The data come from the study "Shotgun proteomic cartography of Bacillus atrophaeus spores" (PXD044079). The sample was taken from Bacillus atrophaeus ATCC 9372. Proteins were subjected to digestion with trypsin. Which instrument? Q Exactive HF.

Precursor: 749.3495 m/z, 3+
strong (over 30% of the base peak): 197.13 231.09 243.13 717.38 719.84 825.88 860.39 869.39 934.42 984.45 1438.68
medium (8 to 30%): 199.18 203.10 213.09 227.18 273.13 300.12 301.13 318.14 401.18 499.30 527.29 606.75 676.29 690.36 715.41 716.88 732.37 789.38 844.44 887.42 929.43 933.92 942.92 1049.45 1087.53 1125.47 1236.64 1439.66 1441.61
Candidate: LLYHYGYRDEQPDSFTEL
How sure: probable, 90%
Elemental formula: C103H144N24O33 | Calculated monoisotopic mass: 2245.0328 Da | Error: -2.7 ppm | Bond coverage: 7 of 17 | Neutral mass: 2245.027 Da
Peak identities: 199.18 a2, 213.09 int(PD), 227.18 b2, 243.13 y2-H2O, 273.13 int(YH-CO), 300.12 int(PDS), 301.13 int(YH), 499.30 a4, 527.29 b4, 690.36 b5, 719.84 b11++, 825.88 b13++, 860.39 y14++, 869.39 b14++, 933.92 b15-H2O++, 934.42 b15-NH3++, 942.92 b15++, 984.45 b16-H2O++, 1049.45 b17-NH3++, 1438.68 b11